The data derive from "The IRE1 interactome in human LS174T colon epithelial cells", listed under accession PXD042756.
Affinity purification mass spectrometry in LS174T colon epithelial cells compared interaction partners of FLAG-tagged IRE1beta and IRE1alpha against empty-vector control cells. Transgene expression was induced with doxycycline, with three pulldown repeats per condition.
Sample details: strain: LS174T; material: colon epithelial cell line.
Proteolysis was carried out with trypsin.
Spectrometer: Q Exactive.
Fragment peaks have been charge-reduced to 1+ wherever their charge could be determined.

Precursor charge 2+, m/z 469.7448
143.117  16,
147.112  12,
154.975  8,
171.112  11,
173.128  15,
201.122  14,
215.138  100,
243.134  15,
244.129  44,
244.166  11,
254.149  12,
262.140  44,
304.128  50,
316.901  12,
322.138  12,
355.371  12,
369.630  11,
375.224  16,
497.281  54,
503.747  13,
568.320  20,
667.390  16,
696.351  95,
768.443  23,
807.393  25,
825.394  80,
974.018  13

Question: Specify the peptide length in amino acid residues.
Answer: It has 8 residues.

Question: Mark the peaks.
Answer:
a2+	215.138
y6+	696.351
y7+	825.394
internal GTY-H2O	304.128
y2-H2O+	244.129
y2+	262.140
y7-H2O+	807.393
y3+	375.224
b2+	243.134
internal GTY	322.138
y1+	147.112

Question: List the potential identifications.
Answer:
* IEGTYIDK (confidence 98%)

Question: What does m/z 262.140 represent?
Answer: The m/z 262.140 peak is y2+, meaning the last 2 residues (DK), charge 1+.

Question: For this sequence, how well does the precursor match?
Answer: Error -0.7 ppm vs. calculated m/z 469.7451.

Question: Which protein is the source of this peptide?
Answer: Small ribosomal subunit protein uS17 (RPS11, P62280), residues 51 to 58 (shared; other genes: 1).

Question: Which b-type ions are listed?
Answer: b2.